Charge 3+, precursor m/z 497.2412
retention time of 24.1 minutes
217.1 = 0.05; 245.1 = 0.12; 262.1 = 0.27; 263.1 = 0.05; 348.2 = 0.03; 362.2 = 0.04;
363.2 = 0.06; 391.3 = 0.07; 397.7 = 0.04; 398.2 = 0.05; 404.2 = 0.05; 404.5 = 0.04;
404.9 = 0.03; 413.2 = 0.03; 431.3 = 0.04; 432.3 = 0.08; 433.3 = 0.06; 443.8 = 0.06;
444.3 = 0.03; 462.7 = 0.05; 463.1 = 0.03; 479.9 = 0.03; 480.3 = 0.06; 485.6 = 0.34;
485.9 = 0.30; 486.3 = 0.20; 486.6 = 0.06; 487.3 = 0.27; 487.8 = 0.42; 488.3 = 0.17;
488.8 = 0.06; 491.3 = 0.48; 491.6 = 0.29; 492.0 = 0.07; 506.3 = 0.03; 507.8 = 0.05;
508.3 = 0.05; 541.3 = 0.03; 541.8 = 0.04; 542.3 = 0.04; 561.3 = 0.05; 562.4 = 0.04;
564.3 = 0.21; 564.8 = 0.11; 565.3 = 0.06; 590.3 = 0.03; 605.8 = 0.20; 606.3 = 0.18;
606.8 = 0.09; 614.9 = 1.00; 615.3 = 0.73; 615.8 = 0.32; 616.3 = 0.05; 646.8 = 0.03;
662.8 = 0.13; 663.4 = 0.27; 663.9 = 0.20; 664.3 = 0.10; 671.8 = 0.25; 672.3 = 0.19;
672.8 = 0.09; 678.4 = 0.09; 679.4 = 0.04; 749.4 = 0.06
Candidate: FNTLQHAGDDLMK [0.99]
Modified residues: none
Bond coverage: 9 of 12
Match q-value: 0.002
Source protein: Glutamine synthetase (Blon_1893, B7GTQ8)
Observed mass: 1488.702 Da
Fragment annotation: {"391.3": "y3", "506.3": "y4", "678.4": "y6", "749.4": "y7", "443.8": "y8++", "507.8": "y9++", "564.3": "y10++", "614.9": "y11++", "671.8": "y12++", "262.1": "b2", "363.2": "b3", "605.8": "y11-H2O++", "245.1": "b2-NH3", "491.3": "parent-H2O+++", "679.4": "y6 isotope"}

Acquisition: The study's record names Bifidobacterium longum subsp. infantis and Bifidobacterium longum subsp. infantis ATCC 15697 = JCM 1222 = DSM 20088. Recorded for this sample: strain: ATCC 15697 (UMA 272); material: cells; medium: modified MRS with L-cysteine 0.03% only; time: mid-exponential phase. Peptides were generated by digestion with trypsin. Instrument of acquisition: Orbitrap Fusion. Fragment tolerance: 0.5 m/z.